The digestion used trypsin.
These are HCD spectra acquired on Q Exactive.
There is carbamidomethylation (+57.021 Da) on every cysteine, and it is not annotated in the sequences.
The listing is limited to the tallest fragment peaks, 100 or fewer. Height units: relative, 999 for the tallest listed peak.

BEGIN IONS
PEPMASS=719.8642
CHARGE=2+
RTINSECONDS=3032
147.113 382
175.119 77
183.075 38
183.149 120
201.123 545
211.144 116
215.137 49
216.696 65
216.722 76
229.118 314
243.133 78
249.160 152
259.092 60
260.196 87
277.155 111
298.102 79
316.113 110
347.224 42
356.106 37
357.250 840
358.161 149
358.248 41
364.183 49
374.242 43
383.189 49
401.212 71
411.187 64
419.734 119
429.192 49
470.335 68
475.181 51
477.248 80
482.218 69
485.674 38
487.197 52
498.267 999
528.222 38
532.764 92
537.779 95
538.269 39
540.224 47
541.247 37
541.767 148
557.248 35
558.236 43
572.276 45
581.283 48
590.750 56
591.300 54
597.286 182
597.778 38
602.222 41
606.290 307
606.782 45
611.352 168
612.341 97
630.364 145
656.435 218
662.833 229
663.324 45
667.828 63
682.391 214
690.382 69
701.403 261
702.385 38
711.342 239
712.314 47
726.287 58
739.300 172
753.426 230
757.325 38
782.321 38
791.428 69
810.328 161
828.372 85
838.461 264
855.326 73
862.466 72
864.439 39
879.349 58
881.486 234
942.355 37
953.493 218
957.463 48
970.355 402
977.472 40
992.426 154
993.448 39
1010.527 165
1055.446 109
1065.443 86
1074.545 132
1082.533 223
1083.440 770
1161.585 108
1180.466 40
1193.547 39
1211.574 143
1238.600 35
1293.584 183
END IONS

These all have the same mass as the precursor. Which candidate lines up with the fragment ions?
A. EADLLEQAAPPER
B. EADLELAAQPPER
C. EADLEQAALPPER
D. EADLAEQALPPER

The answer is EADLEQAALPPER, option C.

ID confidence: high
Annotated peaks: 175.119 is y1 | 183.075 is b2-H2O | 298.102 is b3-H2O | 316.113 is b3 | 358.161 is internal DLE | 401.212 is y3 | 411.187 is b4-H2O | 429.192 is b4 | 498.267 is y4 | 540.224 is b5-H2O | 558.236 is b5 | 611.352 is y5 | 682.391 is y6 | 711.342 is parent-NH3^2 | 753.426 is y7 | 757.325 is b7 | 828.372 is b8 | 881.486 is y8 | 1010.527 is y9